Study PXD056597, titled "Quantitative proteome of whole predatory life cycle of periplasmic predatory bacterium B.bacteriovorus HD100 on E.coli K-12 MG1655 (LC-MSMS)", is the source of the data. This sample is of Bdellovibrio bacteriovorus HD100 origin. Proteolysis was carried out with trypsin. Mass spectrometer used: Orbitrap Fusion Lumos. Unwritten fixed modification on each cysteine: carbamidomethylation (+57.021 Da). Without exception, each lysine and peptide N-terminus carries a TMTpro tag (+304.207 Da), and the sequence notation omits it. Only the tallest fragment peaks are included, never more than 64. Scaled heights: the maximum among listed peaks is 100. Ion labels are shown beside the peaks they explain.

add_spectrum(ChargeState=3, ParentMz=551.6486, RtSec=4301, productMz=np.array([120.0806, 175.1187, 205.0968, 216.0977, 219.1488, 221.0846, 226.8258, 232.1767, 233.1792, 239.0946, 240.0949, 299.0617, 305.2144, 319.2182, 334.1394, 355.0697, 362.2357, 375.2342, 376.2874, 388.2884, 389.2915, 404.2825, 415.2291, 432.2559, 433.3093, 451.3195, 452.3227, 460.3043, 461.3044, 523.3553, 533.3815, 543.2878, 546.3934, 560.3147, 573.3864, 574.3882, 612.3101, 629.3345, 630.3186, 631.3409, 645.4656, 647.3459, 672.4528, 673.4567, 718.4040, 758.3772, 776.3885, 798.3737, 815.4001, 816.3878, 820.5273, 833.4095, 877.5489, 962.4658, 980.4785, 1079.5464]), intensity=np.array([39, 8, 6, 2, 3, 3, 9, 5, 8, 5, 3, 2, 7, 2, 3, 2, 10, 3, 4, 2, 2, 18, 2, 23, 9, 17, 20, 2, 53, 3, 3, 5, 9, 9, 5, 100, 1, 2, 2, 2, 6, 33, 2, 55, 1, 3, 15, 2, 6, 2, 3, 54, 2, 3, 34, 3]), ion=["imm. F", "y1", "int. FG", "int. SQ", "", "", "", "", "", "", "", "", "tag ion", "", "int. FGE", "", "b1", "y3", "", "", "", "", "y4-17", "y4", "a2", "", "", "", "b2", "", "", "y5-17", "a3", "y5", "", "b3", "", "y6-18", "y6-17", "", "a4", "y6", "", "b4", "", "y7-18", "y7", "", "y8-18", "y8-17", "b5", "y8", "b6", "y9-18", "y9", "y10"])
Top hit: GVLVFGESQGSLR
Certainty: confident
Monoisotopic mass: 1651.9218 Da; Matched intensity: 80%; Protein's organism: Bdellovibrio bacteriovorus; Neutral mass: 1651.924 Da; Residues the ladder does not order: S11-L12